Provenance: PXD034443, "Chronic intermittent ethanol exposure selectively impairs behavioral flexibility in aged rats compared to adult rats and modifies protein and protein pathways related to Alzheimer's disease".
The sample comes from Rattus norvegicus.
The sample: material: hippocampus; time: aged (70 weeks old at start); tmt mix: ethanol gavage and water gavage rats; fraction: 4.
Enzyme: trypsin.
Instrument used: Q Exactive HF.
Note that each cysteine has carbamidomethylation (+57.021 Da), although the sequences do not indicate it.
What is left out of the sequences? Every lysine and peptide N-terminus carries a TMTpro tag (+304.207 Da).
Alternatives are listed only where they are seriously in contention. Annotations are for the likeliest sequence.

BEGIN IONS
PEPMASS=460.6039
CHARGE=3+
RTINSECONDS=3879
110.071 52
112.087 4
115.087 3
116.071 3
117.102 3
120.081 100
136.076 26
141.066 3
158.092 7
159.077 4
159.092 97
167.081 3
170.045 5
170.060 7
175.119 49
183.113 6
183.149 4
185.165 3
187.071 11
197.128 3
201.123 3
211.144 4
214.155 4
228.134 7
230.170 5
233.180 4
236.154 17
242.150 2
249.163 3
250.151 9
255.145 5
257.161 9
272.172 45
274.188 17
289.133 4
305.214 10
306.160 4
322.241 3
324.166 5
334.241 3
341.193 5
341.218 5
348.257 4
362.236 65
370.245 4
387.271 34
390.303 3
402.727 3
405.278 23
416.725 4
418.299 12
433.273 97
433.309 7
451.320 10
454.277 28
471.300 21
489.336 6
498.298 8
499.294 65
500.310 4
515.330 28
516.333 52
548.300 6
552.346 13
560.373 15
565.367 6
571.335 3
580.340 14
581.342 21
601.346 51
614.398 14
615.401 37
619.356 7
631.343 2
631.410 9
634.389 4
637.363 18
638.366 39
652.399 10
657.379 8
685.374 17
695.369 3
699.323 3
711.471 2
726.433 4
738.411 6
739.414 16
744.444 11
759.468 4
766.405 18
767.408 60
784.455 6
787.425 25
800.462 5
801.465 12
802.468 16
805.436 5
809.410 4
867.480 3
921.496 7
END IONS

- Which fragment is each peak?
  175.12 y1, 274.19 y2, 387.27 y3, 515.33 y4, 614.40 y5, 800.46 y7, 362.24 b1, 433.27 b2, 580.34 b3, 637.36 b4, 766.41 b5, 158.09 y1-NH3, 257.16 y2-NH3, 370.25 y3-NH3, 498.30 y4-NH3, 619.36 b4-H2O, 334.24 a1, 405.28 a2, 552.35 a3, 738.41 a5, 341.22 internal VQL, 112.09 Imm-R-NH3, 120.08 Imm-F, 305.21 whole tag

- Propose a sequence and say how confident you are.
  GAFGEVQLVR
Reliability: 99%
Lower-ranked matches: n/a

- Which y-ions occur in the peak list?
  y1, y2, y3, y4, y5 and y7.

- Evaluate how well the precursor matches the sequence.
  Error in ppm: +0.4 (calculated m/z 460.6037).

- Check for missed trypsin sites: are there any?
  Zero.

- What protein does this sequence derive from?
  Rho-associated protein kinase 1 (Rock1, Q63644), residues 85 to 94; it is shared, with other genes numbering 1.